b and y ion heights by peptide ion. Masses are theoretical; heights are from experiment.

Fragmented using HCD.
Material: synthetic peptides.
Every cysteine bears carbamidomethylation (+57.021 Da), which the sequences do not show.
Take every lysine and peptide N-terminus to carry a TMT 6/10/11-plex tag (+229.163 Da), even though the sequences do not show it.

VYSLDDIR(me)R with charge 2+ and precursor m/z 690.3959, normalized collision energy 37
175.12 859 "y1"
329.24 579 "b1"
458.32 340 "y3"
492.30 240 "b2"
526.28 20 "y8^2+"
573.35 240 "y4"
579.33 210 "b3"
603.34 410 "b8^2+"
692.42 90 "b4"
801.46 20 "y6"
807.45 500 "b5"
888.49 20 "y7"
922.47 999 "b6"
1035.56 110 "b7"
1051.55 80 "y8"
1205.67 140 "b8"

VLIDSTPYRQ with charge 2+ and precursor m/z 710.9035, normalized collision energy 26
147.08 20 "y1"
303.18 10 "y2"
329.24 250 "b1"
442.32 150 "b2"
555.41 120 "b3"
563.29 80 "y4"
637.87 360 "b9^2+"
664.34 40 "y5"
670.43 859 "b4"
751.37 999 "y6"
757.47 50 "b5"
858.51 230 "b6"
866.40 130 "y7"
979.48 130 "y8"
1092.57 330 "y9"
1118.63 40 "b8"

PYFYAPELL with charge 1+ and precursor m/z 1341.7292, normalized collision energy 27
471.28 30 "y4"
490.29 90 "b2"
637.35 240 "b3"
800.42 490 "b4"
871.46 999 "b5"
968.51 10 "b6"
1097.55 120 "b7"
1210.63 190 "b8"

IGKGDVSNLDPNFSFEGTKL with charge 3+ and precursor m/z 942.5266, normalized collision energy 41
343.25 200 "b1"
379.27 30 "b3^2+"
400.28 50 "b2"
407.78 20 "b4^2+"
465.29 999 "b5^2+"
489.36 250 "y2"
514.83 110 "b6^2+"
558.34 160 "b7^2+"
590.41 120 "y3"
615.37 430 "b8^2+"
647.43 420 "y4"
671.91 80 "b9^2+"
729.42 460 "b10^2+"
757.53 50 "b3"
776.47 200 "y5"
777.95 20 "b11^2+"
814.56 20 "b4"
834.97 30 "b12^2+"
923.54 110 "y6"
929.58 180 "b5"
1010.57 130 "y7"
1028.65 40 "b6"
1157.64 60 "y8"
1229.73 80 "b8"
1271.68 30 "y9"
1342.81 10 "b9"
1368.74 60 "y10"
1457.84 60 "b10"

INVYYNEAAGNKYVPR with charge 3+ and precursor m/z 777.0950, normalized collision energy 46
175.12 260 "y1"
186.12 400 "y3^2+"
272.17 380 "y2"
343.25 440 "b1"
371.24 90 "y3"
457.30 999 "b2"
531.82 20 "y7^2+"
534.30 90 "y4"
556.37 689 "b3"
567.34 10 "y8^2+"
602.85 30 "y9^2+"
719.43 400 "b4"
882.49 110 "b5"
887.46 10 "y13^2+"
891.56 20 "y5"
898.49 10 "b12^2+"
996.54 60 "b6"
1005.60 10 "y6"
1062.63 50 "y7"
1125.58 30 "b7"
1133.66 50 "y8"
1196.61 10 "b8"
1204.70 50 "y9"
1333.74 10 "y10"
1447.79 20 "y11"
1610.85 10 "y12"

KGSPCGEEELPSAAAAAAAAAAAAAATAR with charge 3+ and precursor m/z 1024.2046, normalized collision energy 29
175.12 20 "y1"
347.20 10 "y3"
366.24 10 "b3^2+"
418.24 20 "y4"
489.28 30 "y5"
494.79 10 "b5^2+"
560.32 40 "y6"
587.43 20 "b1"
587.82 60 "b7^2+"
631.35 70 "y7"
652.34 110 "b8^2+"
702.39 120 "y8"
716.86 709 "b9^2+"
731.48 30 "b3"
763.41 50 "y19^2+"
773.40 999 "b10^2+"
821.93 50 "b11^2+"
844.46 230 "y10"
865.45 110 "b12^2+"
900.96 170 "b13^2+"
915.50 260 "y11"
936.48 300 "b14^2+"
972.00 270 "b15^2+"
986.54 280 "y12"
988.57 20 "b5"
1007.52 280 "b16^2+"
1043.04 220 "b17^2+"
1057.57 280 "y13"
1078.56 160 "b18^2+"
1114.08 100 "b19^2+"
1128.61 260 "y14"
1149.59 60 "b20^2+"
1174.63 20 "b7"
1185.11 50 "b21^2+"
1199.65 210 "y15"
1220.63 20 "b22^2+"
1256.15 10 "b23^2+"
1270.69 150 "y16"
1291.67 10 "b24^2+"
1303.67 30 "b8"
1341.72 60 "y17"
1428.76 60 "y18"
1432.71 110 "b9"
1525.81 430 "y19"
1545.80 240 "b10"
1638.89 30 "y20"
1767.93 10 "y21"
1871.96 10 "b14"

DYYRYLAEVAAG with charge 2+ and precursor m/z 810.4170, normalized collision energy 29
147.08 100 "y2"
218.11 80 "y3"
317.18 20 "y4"
345.20 180 "b1"
508.26 40 "b2"
552.29 60 "b6^2+"
587.81 90 "b7^2+"
638.32 160 "y11^2+"
652.33 779 "b8^2+"
671.32 30 "b3"
701.86 599 "b9^2+"
737.38 999 "b10^2+"
772.90 639 "b11^2+"
827.42 20 "b4"
949.51 10 "y9"
1103.57 20 "b6"
1112.57 30 "y10"
1174.61 30 "b7"
1275.64 80 "y11"
1303.65 70 "b8"
1402.72 30 "b9"